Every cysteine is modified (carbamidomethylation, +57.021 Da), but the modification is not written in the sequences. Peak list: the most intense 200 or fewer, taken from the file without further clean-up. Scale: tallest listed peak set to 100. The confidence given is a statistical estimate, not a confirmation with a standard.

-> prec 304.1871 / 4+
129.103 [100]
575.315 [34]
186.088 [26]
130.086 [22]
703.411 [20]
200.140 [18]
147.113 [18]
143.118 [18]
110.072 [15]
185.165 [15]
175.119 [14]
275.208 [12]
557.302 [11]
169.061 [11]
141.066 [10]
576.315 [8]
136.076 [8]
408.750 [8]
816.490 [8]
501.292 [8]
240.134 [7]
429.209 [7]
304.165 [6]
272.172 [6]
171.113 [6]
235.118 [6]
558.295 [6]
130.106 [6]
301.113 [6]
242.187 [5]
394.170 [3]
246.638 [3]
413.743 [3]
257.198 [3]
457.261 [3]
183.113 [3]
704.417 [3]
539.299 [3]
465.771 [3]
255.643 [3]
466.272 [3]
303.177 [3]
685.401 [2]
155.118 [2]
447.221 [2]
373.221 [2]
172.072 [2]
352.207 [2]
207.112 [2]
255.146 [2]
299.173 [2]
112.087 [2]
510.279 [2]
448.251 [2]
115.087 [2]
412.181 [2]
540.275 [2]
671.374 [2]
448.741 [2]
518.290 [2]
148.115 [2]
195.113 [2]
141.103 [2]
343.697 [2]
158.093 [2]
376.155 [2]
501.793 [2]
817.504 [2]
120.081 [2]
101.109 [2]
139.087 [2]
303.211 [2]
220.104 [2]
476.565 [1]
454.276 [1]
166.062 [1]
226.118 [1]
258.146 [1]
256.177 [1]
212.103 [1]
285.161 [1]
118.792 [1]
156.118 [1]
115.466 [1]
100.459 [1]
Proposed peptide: IVANLKGNEKK - 99%
Modified residues: none
Theoretical neutral mass: 1212.7190 Da
Error: +0.2 ppm
Share of listed intensity explained: 57%
Protein match: 60S ribosomal protein L18 (NCU03988, Q7RXJ4)
Species: Neurospora crassa
Neutral mass: 1212.719 Da
Residues the ladder does not order: I1-V2, N8-E9
Fragment matches: y1-H2O 129.103, y1-NH3 130.086, y1-H2O isotope 130.106, y1 147.113, y1 isotope 148.115, a2 185.165, y2-H2O 257.198, y2 275.208, int ANL 299.173, int GNE 301.113, y6-NH3 2+ 343.697, y6 2+ 352.207, y7 2+ 408.750, int KGNE 429.209, y8-NH3 2+ 457.261, y8 2+ 465.771, y8 2+ isotope 466.272, y9 2+ 501.292, y9 2+ isotope 501.793, y4 518.290, y5-H2O 557.302, y5-NH3 558.295, y5 575.315, y5 isotope 576.315, y6-H2O 685.401, y6 703.411, y6 isotope 704.417, y7 816.490

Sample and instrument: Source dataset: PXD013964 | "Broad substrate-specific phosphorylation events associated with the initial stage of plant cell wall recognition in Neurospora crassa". This sample is of Neurospora crassa origin. Sample conditions: strain: FGSC 2489; genotype: wild type; medium: Vogel's salts, pre-grown on 2% sucrose; treatment: D-galacturonic acid + L-rhamnose; dose: 1 mM each; time: 2 minute. Cleavage enzyme: trypsin. Mass spectrometer: Q Exactive.